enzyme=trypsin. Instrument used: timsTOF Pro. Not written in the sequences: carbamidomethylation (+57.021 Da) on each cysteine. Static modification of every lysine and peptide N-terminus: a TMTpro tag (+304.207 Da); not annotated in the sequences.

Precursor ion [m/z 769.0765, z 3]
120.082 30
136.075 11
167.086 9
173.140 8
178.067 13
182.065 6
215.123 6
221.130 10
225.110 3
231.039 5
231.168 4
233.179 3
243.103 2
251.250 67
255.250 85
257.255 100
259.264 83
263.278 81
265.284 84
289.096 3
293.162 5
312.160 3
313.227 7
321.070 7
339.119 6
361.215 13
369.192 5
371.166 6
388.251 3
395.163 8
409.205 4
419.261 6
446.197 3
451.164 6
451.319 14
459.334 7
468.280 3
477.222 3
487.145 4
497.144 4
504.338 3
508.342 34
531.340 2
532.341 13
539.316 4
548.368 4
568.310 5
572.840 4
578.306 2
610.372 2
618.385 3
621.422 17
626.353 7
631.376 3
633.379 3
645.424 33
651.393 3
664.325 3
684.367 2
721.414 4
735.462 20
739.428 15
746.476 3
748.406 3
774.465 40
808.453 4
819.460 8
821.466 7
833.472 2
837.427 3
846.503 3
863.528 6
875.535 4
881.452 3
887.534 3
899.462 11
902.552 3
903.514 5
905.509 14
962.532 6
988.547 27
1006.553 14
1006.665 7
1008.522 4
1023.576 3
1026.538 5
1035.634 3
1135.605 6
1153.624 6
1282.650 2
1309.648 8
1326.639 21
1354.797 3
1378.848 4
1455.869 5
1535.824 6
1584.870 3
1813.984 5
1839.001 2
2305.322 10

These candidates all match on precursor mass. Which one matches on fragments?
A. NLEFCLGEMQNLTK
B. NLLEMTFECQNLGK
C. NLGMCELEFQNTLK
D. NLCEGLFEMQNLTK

Chosen: B (NLLEMTFECQNLGK).

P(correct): 0.99
Assignments:
451.32,y1
508.34,y2
621.42,y3
735.46,y4
863.53,y5
419.26,b1
532.34,b2
645.42,b3
774.47,b4
905.51,b5
1006.55,b6
1153.62,b7
1282.65,b8
846.50,y5-NH3
988.55,b6-H2O
1135.61,b7-H2O
504.34,a2
746.48,a4
120.08,immonium F